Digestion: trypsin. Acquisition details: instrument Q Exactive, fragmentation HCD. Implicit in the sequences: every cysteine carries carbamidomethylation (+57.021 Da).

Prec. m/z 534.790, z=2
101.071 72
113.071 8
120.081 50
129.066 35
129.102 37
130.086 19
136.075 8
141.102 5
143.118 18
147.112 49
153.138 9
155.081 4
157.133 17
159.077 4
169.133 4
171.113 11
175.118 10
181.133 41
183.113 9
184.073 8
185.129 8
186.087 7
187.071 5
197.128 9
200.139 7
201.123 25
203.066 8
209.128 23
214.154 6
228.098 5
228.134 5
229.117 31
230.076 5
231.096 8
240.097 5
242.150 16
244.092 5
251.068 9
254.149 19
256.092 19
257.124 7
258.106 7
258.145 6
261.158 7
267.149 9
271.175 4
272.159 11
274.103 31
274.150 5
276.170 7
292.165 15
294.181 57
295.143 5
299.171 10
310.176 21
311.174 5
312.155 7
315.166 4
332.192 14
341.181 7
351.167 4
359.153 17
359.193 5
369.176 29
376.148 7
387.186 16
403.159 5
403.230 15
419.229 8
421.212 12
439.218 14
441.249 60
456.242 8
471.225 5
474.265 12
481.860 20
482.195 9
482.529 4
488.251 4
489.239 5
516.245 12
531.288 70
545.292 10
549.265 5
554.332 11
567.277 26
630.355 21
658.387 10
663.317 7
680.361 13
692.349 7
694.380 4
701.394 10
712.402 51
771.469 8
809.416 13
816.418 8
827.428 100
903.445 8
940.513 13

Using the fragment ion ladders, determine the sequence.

For the precursor at m/z 534.790 in charge state 2+, the neutral mass is 1067.565 Da.

y ladder, starting at 19.018 for water plus a proton, read from the C-terminus:
y1 147.112: +128.094 = K
y2 294.181: +147.069 = F
y3 441.249: +147.068 = F
y4 554.332: +113.083 = L/I
y6 712.402: +158.070 = a gap that may be A + S, or G + T (this step gives no order)
y7 827.428: +115.026 = D
y8 940.513: +113.085 = L/I
Difference between MH+ and the last y ion: 128.06 = a gap that may be Q, or A + G (this step gives no order)

b series, N-terminal end first, starting from the mass of a proton (1.007):
b ion 129.066: +128.059 = a gap that may be Q, or A + G (this step gives no order)
b ion 242.150: +113.084 = L/I

Combined: {128.059}LD{158.070}LFFK. These steps give only the mass of each gap. Mass does not tell L from I, so L stands for either.

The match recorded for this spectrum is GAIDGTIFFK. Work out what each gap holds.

GA weighs 128.059, for the gap of 128.059.
GT weighs 158.069, for the gap of 158.070.
The whole peptide comes to 1067.565 Da, against 1067.565 measured.

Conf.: near certain
Fragment matches: 147.112 (y1), 294.181 (y2), 441.249 (y3), 554.332 (y4), 712.402 (y6), 827.428 (y7), 940.513 (y8), 129.066 (b2), 242.150 (b3), 129.102 (y1-H2O), 130.086 (y1-NH3), 276.170 (y2-H2O), 809.416 (y7-H2O), 101.071 (a2), 214.154 (a3), 254.149 (internal-GTI-H2O), 256.092 (internal-DGT-H2O), 272.159 (internal-GTI), 274.103 (internal-DGT), 387.186 (internal-IDGT), 419.229 (internal-GTIF), 120.081 (immonium F)